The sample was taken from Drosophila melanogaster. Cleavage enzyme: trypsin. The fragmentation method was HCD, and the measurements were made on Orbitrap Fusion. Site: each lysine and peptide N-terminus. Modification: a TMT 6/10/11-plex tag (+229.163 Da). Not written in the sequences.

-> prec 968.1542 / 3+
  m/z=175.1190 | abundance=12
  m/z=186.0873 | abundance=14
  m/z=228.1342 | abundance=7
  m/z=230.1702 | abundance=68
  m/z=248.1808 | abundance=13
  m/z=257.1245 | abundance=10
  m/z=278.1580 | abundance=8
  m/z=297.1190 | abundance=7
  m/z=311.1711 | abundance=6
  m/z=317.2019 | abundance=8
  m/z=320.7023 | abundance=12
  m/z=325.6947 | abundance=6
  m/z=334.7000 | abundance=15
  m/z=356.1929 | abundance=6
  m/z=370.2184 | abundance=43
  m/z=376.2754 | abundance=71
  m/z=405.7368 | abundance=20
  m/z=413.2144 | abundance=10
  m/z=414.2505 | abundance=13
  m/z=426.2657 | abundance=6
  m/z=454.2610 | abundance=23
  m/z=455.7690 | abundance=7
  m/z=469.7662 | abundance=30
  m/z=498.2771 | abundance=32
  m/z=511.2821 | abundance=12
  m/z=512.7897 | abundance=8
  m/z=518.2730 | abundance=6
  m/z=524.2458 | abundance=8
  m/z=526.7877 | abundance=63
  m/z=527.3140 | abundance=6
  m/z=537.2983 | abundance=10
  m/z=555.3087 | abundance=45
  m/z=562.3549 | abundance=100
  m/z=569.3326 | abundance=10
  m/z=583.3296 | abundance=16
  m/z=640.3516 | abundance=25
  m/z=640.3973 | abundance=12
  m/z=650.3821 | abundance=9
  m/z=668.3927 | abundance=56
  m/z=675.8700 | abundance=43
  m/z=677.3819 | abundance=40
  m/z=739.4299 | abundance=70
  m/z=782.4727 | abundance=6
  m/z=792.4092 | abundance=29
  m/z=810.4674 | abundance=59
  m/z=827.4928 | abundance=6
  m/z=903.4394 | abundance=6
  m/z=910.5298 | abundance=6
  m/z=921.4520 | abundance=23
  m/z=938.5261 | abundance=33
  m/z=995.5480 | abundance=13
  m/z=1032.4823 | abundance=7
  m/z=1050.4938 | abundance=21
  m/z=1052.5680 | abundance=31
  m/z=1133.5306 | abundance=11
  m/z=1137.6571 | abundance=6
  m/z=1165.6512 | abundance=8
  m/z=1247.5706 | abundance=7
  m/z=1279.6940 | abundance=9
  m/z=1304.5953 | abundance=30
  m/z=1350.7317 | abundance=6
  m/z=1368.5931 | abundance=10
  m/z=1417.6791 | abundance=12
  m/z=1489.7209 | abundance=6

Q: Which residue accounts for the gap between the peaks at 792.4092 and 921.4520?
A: Taking the difference yields 129.0428, in agreement with glutamate (E), residue mass 129.0426.

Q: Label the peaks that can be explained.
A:
mz,ion
376.2754,y1 +K
562.3549,y2 +W
677.3819,y3 +D
792.4092,y4 +D
921.4520,y5 +E
1050.4938,y6 +E
1368.5931,y9 +GNM(ox)
317.2019,b1 +S
454.2610,b2 +H
555.3087,b3 +T
278.1580,b3^2
668.3927,b4 +I
334.7000,b4^2
739.4299,b5 +A
370.2184,b5^2
810.4674,b6 +A
405.7368,b6^2
938.5261,b7 +Q
469.7662,b7^2
995.5480,b8 +G
498.2771,b8^2
1052.5680,b9 +G
526.7877,b9^2
1165.6512,b10 +I
583.3296,b10^2
1279.6940,b11 +N
640.3516,b11^2
1350.7317,b12 +A
675.8700,b12^2
903.4394,y5-H2O
1032.4823,y6-H2O
1133.5306,y7-CH4SO
1247.5706,y8-CH4SO
1304.5953,y9-CH4SO
1417.6791,y10-CH4SO
537.2983,b3-H2O
650.3821,b4-H2O
325.6947,b4-H2O^2
518.2730,b9-NH3^2
426.2657,a2
527.3140,a3
640.3973,a4
782.4727,a6
910.5298,a7
1137.6571,a10
186.0873,QG internal
228.1342,IN internal
257.1245,AQG internal
356.1929,QGGI internal
230.1702,tag ion

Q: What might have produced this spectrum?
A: {"SHTIAAQGGINAALGNM(ox)EEDDWK": "near certain"}

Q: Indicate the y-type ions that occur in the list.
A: y1, y2, y3, y4, y5, y6 and y9.

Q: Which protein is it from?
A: Succinate dehydrogenase [ubiquinone] flavoprotein subunit, mitochondrial (SdhA, Q94523), residues 95 to 117.

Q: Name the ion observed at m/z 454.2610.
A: At m/z 454.2610: b2, corresponding to the first 2 residues (SH), charge 1+.